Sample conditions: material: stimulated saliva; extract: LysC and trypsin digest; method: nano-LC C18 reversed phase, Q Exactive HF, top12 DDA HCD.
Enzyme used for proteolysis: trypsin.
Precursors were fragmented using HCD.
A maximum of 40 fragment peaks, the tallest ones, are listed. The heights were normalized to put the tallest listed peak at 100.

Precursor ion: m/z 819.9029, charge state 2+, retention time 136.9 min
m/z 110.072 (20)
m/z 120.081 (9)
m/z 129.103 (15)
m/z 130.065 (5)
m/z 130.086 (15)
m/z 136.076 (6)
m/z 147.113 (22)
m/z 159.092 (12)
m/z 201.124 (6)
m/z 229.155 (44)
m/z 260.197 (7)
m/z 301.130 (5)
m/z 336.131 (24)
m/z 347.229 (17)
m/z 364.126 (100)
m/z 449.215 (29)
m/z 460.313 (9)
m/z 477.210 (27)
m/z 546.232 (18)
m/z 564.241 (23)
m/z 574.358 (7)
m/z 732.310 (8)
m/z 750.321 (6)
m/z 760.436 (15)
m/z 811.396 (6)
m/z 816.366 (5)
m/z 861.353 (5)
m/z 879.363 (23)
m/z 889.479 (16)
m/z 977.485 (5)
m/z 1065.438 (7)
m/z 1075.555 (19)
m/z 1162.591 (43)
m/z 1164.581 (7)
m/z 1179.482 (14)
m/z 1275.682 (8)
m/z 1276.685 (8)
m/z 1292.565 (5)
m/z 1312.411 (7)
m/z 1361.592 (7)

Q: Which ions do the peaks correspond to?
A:
immonium H 110.072
y1-H2O 129.103
y1-NH3 130.086
y1 147.113
immonium W 159.092
int(LS) 201.124
y2 260.197
int(WN) 301.130
a3 336.131
y3 347.229
b3 364.126
a4 449.215
y4 460.313
b4 477.210
b5-H2O 546.232
b5 564.241
y5 574.358
b6-H2O 732.310
b6 750.321
y6 760.436
b7-H2O 861.353
b7 879.363
y7 889.479
b8 1065.438
y8 1075.555
y9 1162.591
b9 1179.482
y10 1275.682
y10 isotope 1276.685
b10 1292.565
b11-H2O 1361.592

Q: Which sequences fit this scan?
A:
1. (-17.03)-QDHLSWEWNLSIK, 0.99

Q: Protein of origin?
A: Rho GDP-dissociation inhibitor 2 (ARHGDIB, P52566), residues 184 to 196.

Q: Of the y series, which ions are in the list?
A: y1, y2, y3, y4, y5, y6, y7, y8, y9 and y10.

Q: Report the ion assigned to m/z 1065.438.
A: The peak at m/z 1065.438 is the ion b8, which here means the first 8 residues (QDHLSWEW), charge 1+.